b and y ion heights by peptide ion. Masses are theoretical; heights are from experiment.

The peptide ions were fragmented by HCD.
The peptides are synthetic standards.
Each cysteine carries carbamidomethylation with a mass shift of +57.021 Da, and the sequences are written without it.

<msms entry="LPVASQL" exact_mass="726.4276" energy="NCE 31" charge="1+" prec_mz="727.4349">
<ms2>
<pt mass_to_charge="614.3508" intensity="75" ion="y6"/>
<pt mass_to_charge="596.3402" intensity="49" ion="b6"/>
<pt mass_to_charge="468.2816" intensity="34" ion="b5"/>
<pt mass_to_charge="418.2296" intensity="15" ion="y4"/>
<pt mass_to_charge="381.2496" intensity="100" ion="b4"/>
<pt mass_to_charge="347.1925" intensity="16" ion="y3"/>
<pt mass_to_charge="310.2125" intensity="71" ion="b3"/>
<pt mass_to_charge="260.1605" intensity="25" ion="y2"/>
<pt mass_to_charge="211.1441" intensity="93" ion="b2"/>
</ms2>
</msms>

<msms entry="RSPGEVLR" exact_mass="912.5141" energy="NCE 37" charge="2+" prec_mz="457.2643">
<ms2>
<pt mass_to_charge="757.4203" intensity="42" ion="y7"/>
<pt mass_to_charge="739.4097" intensity="21" ion="b7"/>
<pt mass_to_charge="670.3882" intensity="69" ion="y6"/>
<pt mass_to_charge="626.3256" intensity="47" ion="b6"/>
<pt mass_to_charge="573.3355" intensity="21" ion="y5"/>
<pt mass_to_charge="527.2573" intensity="82" ion="b5"/>
<pt mass_to_charge="516.3140" intensity="4" ion="y4"/>
<pt mass_to_charge="398.2146" intensity="10" ion="b4"/>
<pt mass_to_charge="387.2714" intensity="23" ion="y3"/>
<pt mass_to_charge="379.2138" intensity="1" ion="y7^2"/>
<pt mass_to_charge="370.2085" intensity="1" ion="b7^2"/>
<pt mass_to_charge="335.6978" intensity="18" ion="y6^2"/>
<pt mass_to_charge="288.2030" intensity="7" ion="y2"/>
<pt mass_to_charge="264.1323" intensity="3" ion="b5^2"/>
<pt mass_to_charge="244.1404" intensity="14" ion="b2"/>
<pt mass_to_charge="175.1190" intensity="100" ion="y1"/>
</ms2>
</msms>

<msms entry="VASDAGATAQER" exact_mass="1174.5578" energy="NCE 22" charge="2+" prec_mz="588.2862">
<ms2>
<pt mass_to_charge="1076.4967" intensity="9" ion="y11"/>
<pt mass_to_charge="1005.4596" intensity="63" ion="y10"/>
<pt mass_to_charge="1001.4534" intensity="2" ion="b11"/>
<pt mass_to_charge="918.4276" intensity="19" ion="y9"/>
<pt mass_to_charge="872.4108" intensity="3" ion="b10"/>
<pt mass_to_charge="803.4006" intensity="31" ion="y8"/>
<pt mass_to_charge="744.3522" intensity="4" ion="b9"/>
<pt mass_to_charge="732.3635" intensity="100" ion="y7"/>
<pt mass_to_charge="675.3420" intensity="27" ion="y6"/>
<pt mass_to_charge="673.3151" intensity="7" ion="b8"/>
<pt mass_to_charge="604.3049" intensity="59" ion="y5"/>
<pt mass_to_charge="572.2675" intensity="22" ion="b7"/>
<pt mass_to_charge="538.7520" intensity="18" ion="y11^2"/>
<pt mass_to_charge="503.2334" intensity="72" ion="y10^2"/>
<pt mass_to_charge="501.2303" intensity="12" ion="b6"/>
<pt mass_to_charge="459.7174" intensity="3" ion="y9^2"/>
<pt mass_to_charge="444.2089" intensity="40" ion="b5"/>
<pt mass_to_charge="432.2201" intensity="13" ion="y3"/>
<pt mass_to_charge="373.1718" intensity="22" ion="b4"/>
<pt mass_to_charge="304.1616" intensity="8" ion="y2"/>
<pt mass_to_charge="258.1448" intensity="15" ion="b3"/>
<pt mass_to_charge="175.1190" intensity="5" ion="y1"/>
<pt mass_to_charge="171.1128" intensity="53" ion="b2"/>
</ms2>
</msms>

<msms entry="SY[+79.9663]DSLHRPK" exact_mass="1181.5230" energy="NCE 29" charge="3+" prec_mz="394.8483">
<ms2>
<pt mass_to_charge="548.2528" intensity="92" ion="y8^2"/>
<pt mass_to_charge="537.3256" intensity="100" ion="y4"/>
<pt mass_to_charge="533.1279" intensity="20" ion="b4"/>
<pt mass_to_charge="446.0959" intensity="18" ion="b3"/>
<pt mass_to_charge="426.7379" intensity="73" ion="y7^2"/>
<pt mass_to_charge="400.2667" intensity="60" ion="y3"/>
<pt mass_to_charge="369.2245" intensity="36" ion="y6^2"/>
<pt mass_to_charge="331.0690" intensity="45" ion="b2"/>
<pt mass_to_charge="269.1664" intensity="37" ion="y4^2"/>
<pt mass_to_charge="244.1656" intensity="39" ion="y2"/>
</ms2>
</msms>

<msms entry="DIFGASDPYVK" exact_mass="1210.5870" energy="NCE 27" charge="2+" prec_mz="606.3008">
<ms2>
<pt mass_to_charge="983.4833" intensity="79" ion="y9"/>
<pt mass_to_charge="836.4149" intensity="100" ion="y8"/>
<pt mass_to_charge="779.3934" intensity="33" ion="y7"/>
<pt mass_to_charge="708.3563" intensity="35" ion="y6"/>
<pt mass_to_charge="621.3243" intensity="8" ion="y5"/>
<pt mass_to_charge="506.2973" intensity="54" ion="y4"/>
<pt mass_to_charge="504.2453" intensity="5" ion="b5"/>
<pt mass_to_charge="492.2453" intensity="51" ion="y9^2"/>
<pt mass_to_charge="433.2082" intensity="7" ion="b4"/>
<pt mass_to_charge="409.2445" intensity="1" ion="y3"/>
<pt mass_to_charge="376.1867" intensity="8" ion="b3"/>
<pt mass_to_charge="246.1812" intensity="4" ion="y2"/>
<pt mass_to_charge="229.1183" intensity="57" ion="b2"/>
<pt mass_to_charge="147.1128" intensity="9" ion="y1"/>
</ms2>
</msms>

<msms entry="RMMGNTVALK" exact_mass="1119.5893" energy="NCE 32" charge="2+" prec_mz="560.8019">
<ms2>
<pt mass_to_charge="974.4910" intensity="39" ion="b9"/>
<pt mass_to_charge="964.4954" intensity="3" ion="y9"/>
<pt mass_to_charge="861.4070" intensity="100" ion="b8"/>
<pt mass_to_charge="790.3698" intensity="39" ion="b7"/>
<pt mass_to_charge="702.4145" intensity="2" ion="y7"/>
<pt mass_to_charge="691.3015" intensity="58" ion="b6"/>
<pt mass_to_charge="590.2537" intensity="10" ion="b5"/>
<pt mass_to_charge="431.2071" intensity="10" ion="b8^2"/>
<pt mass_to_charge="430.3024" intensity="3" ion="y4"/>
<pt mass_to_charge="395.6886" intensity="17" ion="b7^2"/>
<pt mass_to_charge="346.1544" intensity="19" ion="b6^2"/>
<pt mass_to_charge="331.2340" intensity="27" ion="y3"/>
<pt mass_to_charge="260.1969" intensity="42" ion="y2"/>
<pt mass_to_charge="147.1128" intensity="73" ion="y1"/>
</ms2>
</msms>

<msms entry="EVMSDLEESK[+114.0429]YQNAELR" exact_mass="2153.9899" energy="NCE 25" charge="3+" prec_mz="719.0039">
<ms2>
<pt mass_to_charge="1480.7026" intensity="4" ion="y11"/>
<pt mass_to_charge="1351.6600" intensity="9" ion="y10"/>
<pt mass_to_charge="1222.6174" intensity="10" ion="y9"/>
<pt mass_to_charge="1135.5854" intensity="9" ion="y8"/>
<pt mass_to_charge="963.9467" intensity="93" ion="y15^2"/>
<pt mass_to_charge="898.4265" intensity="100" ion="y14^2"/>
<pt mass_to_charge="893.4476" intensity="54" ion="y7"/>
<pt mass_to_charge="854.9105" intensity="37" ion="y13^2"/>
<pt mass_to_charge="804.3444" intensity="3" ion="b7"/>
<pt mass_to_charge="797.3970" intensity="31" ion="y12^2"/>
<pt mass_to_charge="740.8550" intensity="25" ion="y11^2"/>
<pt mass_to_charge="730.3842" intensity="37" ion="y6"/>
<pt mass_to_charge="676.3337" intensity="15" ion="y10^2"/>
<pt mass_to_charge="611.8124" intensity="14" ion="y9^2"/>
<pt mass_to_charge="602.3256" intensity="44" ion="y5"/>
<pt mass_to_charge="568.2964" intensity="8" ion="y8^2"/>
<pt mass_to_charge="488.2827" intensity="23" ion="y4"/>
<pt mass_to_charge="417.2456" intensity="14" ion="y3"/>
<pt mass_to_charge="365.6957" intensity="3" ion="y6^2"/>
<pt mass_to_charge="360.1588" intensity="3" ion="b3"/>
<pt mass_to_charge="288.2030" intensity="15" ion="y2"/>
<pt mass_to_charge="229.1183" intensity="39" ion="b2"/>
<pt mass_to_charge="175.1190" intensity="12" ion="y1"/>
</ms2>
</msms>